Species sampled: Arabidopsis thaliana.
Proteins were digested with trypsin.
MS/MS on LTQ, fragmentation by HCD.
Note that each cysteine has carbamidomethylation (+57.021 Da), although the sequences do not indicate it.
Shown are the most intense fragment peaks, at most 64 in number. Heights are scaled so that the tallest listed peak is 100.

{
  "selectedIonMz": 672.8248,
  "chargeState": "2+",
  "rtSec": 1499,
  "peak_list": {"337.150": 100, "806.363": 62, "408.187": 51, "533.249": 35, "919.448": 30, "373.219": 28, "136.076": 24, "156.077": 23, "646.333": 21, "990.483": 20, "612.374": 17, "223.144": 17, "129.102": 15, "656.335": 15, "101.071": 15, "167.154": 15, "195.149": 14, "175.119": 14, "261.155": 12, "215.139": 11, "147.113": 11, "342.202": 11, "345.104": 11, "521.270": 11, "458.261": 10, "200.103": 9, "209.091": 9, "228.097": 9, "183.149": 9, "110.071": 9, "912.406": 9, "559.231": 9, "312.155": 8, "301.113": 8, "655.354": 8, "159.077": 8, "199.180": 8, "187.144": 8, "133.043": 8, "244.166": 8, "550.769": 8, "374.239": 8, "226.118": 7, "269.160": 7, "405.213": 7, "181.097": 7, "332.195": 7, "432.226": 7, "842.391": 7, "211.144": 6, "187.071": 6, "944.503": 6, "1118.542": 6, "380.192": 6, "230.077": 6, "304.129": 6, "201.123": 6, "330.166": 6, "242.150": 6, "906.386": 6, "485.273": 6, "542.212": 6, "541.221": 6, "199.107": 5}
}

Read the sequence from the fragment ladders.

The 2+ precursor ion, m/z 672.8248, has neutral mass 1343.635 Da.

Start at 19.018 (water plus a proton) and follow the y series from the C-terminus:
y1 175.119: +156.101 = R
y3 373.219: +198.100 = a gap consistent with P + T
y4 533.249: +160.030 = C(+57.02)
y5 646.333: +113.084 = L/I
y6 806.363: +160.030 = C(+57.02)
y7 919.448: +113.085 = L/I
y8 990.483: +71.035 = A
y9 1118.542: +128.059 = Q
Remaining mass between the last y ion and MH+: 226.10 = a gap consistent with E + P

Combined: (226.10 Da)QALCLC(198.100 Da)R. These steps give only the mass of each gap. Mass does not tell L from I, so L stands for either.

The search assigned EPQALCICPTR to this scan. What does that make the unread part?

226.10: EP, 226.095 by calculation
198.100: PT, 198.100 by calculation
Total: 1343.633 Da calculated, 1343.635 Da from the precursor.

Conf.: secure
Fragment matches:
ion	m/z
Imm-Q	101.071
Imm-C(cam)	133.043
y1	175.119
a2	199.107
int(QA)	200.103
b2-H2O	209.091
int(PQ)	226.118
b3-H2O	337.150
y3	373.219
b4-H2O	408.187
b5-H2O	521.270
y4	533.249
y9-H2O++	550.769
y5	646.333
y6	806.363
y7	919.448
y8	990.483
y9	1118.542